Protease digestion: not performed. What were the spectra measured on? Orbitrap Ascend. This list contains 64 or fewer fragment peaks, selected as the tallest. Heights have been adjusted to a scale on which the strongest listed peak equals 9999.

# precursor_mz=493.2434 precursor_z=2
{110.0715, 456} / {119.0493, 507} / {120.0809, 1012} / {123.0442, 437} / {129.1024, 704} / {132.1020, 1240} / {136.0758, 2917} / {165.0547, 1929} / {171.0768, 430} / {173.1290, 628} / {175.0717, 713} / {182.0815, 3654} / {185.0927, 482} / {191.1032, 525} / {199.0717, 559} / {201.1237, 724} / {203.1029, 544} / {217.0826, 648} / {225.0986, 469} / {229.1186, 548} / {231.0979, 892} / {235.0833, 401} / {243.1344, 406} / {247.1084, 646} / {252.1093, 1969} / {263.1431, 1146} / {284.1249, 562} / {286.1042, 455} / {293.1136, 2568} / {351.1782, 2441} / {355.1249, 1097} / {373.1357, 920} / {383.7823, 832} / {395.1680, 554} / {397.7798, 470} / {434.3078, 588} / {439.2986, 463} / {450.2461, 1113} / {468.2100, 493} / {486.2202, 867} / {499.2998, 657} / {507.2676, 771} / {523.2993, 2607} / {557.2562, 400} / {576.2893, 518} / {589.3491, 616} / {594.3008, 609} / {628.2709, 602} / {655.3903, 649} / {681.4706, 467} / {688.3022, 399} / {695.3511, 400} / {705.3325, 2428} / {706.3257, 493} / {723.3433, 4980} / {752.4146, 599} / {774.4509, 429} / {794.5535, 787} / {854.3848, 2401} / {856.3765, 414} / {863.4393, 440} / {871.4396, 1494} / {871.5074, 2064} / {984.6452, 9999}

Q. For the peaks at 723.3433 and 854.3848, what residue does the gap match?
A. Observed 131.0415, residue mass 131.0405, matched to methionine (M).

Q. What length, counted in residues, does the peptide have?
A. Length: 9 residues.

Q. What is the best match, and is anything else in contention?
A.
* NHVVGSEMI | 99%

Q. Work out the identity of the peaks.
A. 110.0715 = immonium H | 132.1020 = y_1 | 235.0833 = b_2-NH3 | 252.1093 = b_2 | 263.1431 = y_2 | 351.1782 = b_3 | 450.2461 = b_4 | 507.2676 = b_5 | 576.2893 = b_6-H2O | 594.3008 = b_6 | 695.3511 = a_7 | 705.3325 = b_7-H2O | 723.3433 = b_7 | 854.3848 = b_8 | 871.4396 = y_8

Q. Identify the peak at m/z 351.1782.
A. Assignment for m/z 351.1782: b_3, i.e. the first 3 residues (NHV), charge 1+.

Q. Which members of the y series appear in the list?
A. y1, y2 and y8.

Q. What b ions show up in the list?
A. b2, b3, b4, b5, b6, b7 and b8.